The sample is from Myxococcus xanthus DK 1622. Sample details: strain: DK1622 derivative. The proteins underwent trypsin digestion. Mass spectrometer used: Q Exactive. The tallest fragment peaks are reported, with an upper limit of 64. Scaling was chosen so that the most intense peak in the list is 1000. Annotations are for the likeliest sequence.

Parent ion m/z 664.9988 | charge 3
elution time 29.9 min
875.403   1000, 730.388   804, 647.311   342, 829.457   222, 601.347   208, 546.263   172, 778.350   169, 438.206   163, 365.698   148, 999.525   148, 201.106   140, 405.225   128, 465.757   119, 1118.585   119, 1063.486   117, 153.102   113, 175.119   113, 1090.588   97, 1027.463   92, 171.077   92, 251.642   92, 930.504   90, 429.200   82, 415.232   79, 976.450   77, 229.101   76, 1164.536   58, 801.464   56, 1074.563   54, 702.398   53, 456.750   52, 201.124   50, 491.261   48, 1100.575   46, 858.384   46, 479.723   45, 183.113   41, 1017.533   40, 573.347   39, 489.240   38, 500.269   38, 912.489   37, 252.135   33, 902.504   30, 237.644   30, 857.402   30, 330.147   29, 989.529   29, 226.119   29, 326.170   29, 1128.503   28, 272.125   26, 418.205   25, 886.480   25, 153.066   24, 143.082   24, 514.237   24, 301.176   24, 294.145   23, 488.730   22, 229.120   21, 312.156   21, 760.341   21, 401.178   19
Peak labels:
- y1 +R, 175.119
- y3 +NE, 418.205
- y4 +A, 489.240
- y5 +G, 546.263
- y6 +T, 647.311
- y7 +M, 778.350
- y8 +P, 875.403
- y8^2+, 438.206
- y9 +T, 976.450
- y9^2+, 488.730
- y10 +S, 1063.486
- y11 +T, 1164.536
- b3 +RTF, 405.225
- b4^2+ +P, 251.642
- b5 +V, 601.347
- b5^2+, 301.176
- b6 +E, 730.388
- b6^2+, 365.698
- b7 +V, 829.457
- b7^2+, 415.232
- b8 +T, 930.504
- b8^2+, 465.757
- b9 +S, 1017.533
- b10 +T, 1118.585
- y3-17, 401.178
- y7-18, 760.341
- y8-17, 858.384
- y8-18^2+, 429.200
- y9-18^2+, 479.723
- b8-18, 912.489
- b8-18^2+, 456.750
- b9-18, 999.525
- b9-18^2+, 500.269
- b10-18, 1100.575
- a5, 573.347
- a6, 702.398
- a7, 801.464
- a8, 902.504
- a10, 1090.588
- int(VT-18), 183.113
- int(PM-28), 201.106
- int(VT), 201.124
- int(PM), 229.101
- int(VE), 229.120
- int(PVE), 326.170
- int(TPM), 330.147
Suggested sequence: RTFPVEVTSTPMTGANER, high, 99%
Mods: none | Elemental formula: C84H137N25O29S | Calculated monoisotopic mass: 1991.9735 Da | Precursor mass error: +0.5 ppm | Cleavages seen: 14 of 17 | Observed mass: 1991.975 Da